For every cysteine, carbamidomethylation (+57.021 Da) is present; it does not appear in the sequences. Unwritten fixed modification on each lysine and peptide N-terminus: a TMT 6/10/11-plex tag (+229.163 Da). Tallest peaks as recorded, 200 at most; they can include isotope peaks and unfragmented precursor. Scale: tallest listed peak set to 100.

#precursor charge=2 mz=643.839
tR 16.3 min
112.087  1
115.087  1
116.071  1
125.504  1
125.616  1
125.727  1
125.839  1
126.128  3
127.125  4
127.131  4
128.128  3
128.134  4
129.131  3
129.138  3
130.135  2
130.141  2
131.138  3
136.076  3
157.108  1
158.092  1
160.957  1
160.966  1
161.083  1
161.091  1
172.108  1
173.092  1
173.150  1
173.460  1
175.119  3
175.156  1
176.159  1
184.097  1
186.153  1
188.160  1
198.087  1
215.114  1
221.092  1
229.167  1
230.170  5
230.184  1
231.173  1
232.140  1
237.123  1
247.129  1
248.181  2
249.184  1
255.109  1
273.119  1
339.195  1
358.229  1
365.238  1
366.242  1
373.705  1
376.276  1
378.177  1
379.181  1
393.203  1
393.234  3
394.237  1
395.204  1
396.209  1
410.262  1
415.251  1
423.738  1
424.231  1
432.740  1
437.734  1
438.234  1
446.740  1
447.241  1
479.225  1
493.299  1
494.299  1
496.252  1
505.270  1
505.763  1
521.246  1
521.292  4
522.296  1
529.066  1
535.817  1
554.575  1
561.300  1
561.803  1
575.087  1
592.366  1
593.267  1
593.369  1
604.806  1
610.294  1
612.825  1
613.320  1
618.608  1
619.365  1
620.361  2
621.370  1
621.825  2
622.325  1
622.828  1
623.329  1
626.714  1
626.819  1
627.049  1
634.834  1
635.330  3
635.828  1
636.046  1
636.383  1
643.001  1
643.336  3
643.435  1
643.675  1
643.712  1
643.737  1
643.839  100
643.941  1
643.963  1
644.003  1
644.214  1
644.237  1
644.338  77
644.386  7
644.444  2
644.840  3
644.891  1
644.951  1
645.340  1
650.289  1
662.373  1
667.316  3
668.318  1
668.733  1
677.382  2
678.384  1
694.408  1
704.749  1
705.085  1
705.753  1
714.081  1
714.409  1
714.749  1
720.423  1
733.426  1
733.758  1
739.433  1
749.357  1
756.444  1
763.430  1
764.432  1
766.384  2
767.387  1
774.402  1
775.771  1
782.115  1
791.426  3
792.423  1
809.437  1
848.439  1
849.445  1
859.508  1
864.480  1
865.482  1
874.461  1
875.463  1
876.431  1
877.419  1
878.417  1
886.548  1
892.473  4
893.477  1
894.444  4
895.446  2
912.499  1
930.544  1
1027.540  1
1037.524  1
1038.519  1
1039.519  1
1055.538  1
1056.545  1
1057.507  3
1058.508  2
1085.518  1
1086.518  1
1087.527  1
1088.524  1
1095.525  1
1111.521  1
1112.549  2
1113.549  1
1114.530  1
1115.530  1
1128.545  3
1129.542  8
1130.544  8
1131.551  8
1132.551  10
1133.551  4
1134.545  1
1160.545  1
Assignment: YQVGNTYGR
Assignment confidence: 99%
Mods: only the fixed ones | Formula: C54[13C]4H88N15[15N]O17 | Explained intensity: 54% | Bonds covered: 8 of 8 | Source protein: Ciliary microtubule inner protein 2A (CIMIP2A, Q6J272) | Species: Homo sapiens | Observed mass: 1285.663 Da | Residues the ladder does not order: none
Fragment ions: 643.839: parent++, 230.170: tag ion, 127.131: tag reporter, 894.444: y8, 521.292: b2, 892.473: b6, 128.134: tag reporter, 127.125: tag reporter, 131.138: tag reporter, 129.138: tag reporter, 128.128: tag reporter, 126.128: tag reporter, 393.234: b1, 791.426: b5, 136.076: immonium Y, 129.131: tag reporter, 667.316: y6, 635.330: parent-NH3++, 175.119: y1, 766.384: y7, 620.361: b3, 895.446: y8 iso1, 130.141: tag reporter, 1112.549: b8, 130.135: tag reporter, 677.382: b4, 635.828: parent-NH3++ iso1, 215.114: y2-NH3, 365.238: a1, 893.477: b6 iso1, 1055.538: b7, 634.834: parent-H2O++, 1113.549: b8 iso1, 378.177: y3-NH3, 874.461: b6-H2O, 158.092: y1-NH3, 592.366: a3, 864.480: a6, 767.387: y7 iso1, 792.423: b5 iso1, 877.419: y8-NH3, 1056.545: b7 iso1, 522.296: b2 iso1, 395.204: y3, 493.299: a2, 668.318: y6 iso1, 621.370: b3 iso1, 232.140: y2, 112.087: immonium R-NH3, 1027.540: a7, 593.267: y5-NH3, 678.384: b4 iso1, 394.237: b1 iso1, 876.431: y8-H2O, 650.289: y6-NH3, 875.463: b6-H2O iso1, 496.252: y4, 763.430: a5, 479.225: y4-NH3, 610.294: y5, 749.357: y7-NH3, 231.173: tag ion iso1, 878.417: y8-NH3 iso1, 1037.524: b7-H2O, 865.482: a6 iso1, 379.181: y3-NH3 iso1, 1095.525: b8-NH3, 1039.519: b7-H2O iso2, 764.432: a5 iso1, 157.108: y1-H2O, 1038.519: b7-H2O iso1, 221.092: int YG, 273.119: int GNT, 593.369: a3 iso1, 494.299: a2 iso1, 366.242: a1 iso1, 255.109: int GNT-H2O, 396.209: y3 iso1, 774.402: b5-NH3

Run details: Material from Homo sapiens was analysed. Recorded for this sample: material: sperm from semen; clinical group: normal. Digest: trypsin. Fragment spectra were generated by HCD and measured on Orbitrap Fusion.